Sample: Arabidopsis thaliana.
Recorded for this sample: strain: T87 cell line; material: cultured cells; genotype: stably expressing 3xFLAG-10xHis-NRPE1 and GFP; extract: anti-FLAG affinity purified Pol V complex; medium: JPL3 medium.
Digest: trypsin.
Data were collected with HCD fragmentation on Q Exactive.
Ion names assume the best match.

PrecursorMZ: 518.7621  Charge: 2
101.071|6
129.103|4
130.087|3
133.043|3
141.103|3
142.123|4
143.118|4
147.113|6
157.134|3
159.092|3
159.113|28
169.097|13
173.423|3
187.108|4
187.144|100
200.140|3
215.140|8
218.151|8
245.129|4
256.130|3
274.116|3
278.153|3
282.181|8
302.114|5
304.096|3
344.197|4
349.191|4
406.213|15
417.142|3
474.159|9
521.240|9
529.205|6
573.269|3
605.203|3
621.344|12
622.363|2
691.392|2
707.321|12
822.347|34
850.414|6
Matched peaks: [(147.113, "y1"), (278.153, "y2"), (621.344, "y5"), (850.414, "y7"), (187.108, "b2"), (129.103, "y1-18"), (130.087, "y1-17"), (169.097, "b2-18"), (159.113, "a2"), (344.197, "internal-PFV")]
Proposed peptides:
  SVNDPFVMK 98%
Chemical formula: C46H73N11O14S
Monoisotopic mass: 1035.5059 Da
Precursor mass error: +3.6 ppm
Bond coverage: 4 of 8
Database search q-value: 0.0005
Neutral mass: 1035.510 Da